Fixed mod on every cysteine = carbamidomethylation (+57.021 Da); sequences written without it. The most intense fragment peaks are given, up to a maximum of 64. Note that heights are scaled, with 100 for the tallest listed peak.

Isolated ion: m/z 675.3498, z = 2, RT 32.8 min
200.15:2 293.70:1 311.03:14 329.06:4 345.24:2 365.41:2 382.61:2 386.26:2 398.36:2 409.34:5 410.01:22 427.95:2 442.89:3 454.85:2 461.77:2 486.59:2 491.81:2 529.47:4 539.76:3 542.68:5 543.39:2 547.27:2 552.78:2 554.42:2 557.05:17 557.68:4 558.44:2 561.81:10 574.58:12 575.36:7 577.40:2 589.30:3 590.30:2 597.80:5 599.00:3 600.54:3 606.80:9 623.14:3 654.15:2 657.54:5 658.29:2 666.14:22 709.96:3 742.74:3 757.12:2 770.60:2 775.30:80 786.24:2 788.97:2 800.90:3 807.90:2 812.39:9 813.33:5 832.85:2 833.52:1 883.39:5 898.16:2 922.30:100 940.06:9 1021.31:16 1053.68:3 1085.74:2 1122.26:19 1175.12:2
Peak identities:
775.30	y(6)
922.30	y(7)
461.77	y(7)^2
1021.31	y(8)
1122.26	y(9)
561.81	y(9)^2
329.06	b(3)
757.12	y(6)-H2O
311.03	b(3)-H2O
410.01	b(4)-H2O
557.05	b(5)-H2O
666.14	parent-H2O^2
First choice: NLTVFPENM(ox)LR [99%]
Modified residues: oxidation on M9 | Backbone bonds with an ion: 4 of 10 | Protein: Adenylosuccinate lyase (C8U37_11340, A0A2T5IIG7) | Location: 333-343 | Protein's organism: Trichococcus patagoniensis | Measured neutral mass: 1348.685 Da | Residues the ladder does not order: N1-L2, P6-R11

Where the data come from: The sample was sourced from Trichococcus patagoniensis. Recorded for this sample: strain: DSM 18806T; material: cells; treatment: growth at 30 °C; extract: French press lysate, in-gel tryptic digest; fraction: gel slice b. The proteins had been digested by trypsin. MS2 spectra: CID, acquired on LTQ Orbitrap. MS2 resolution: low (0.5 m/z tolerance).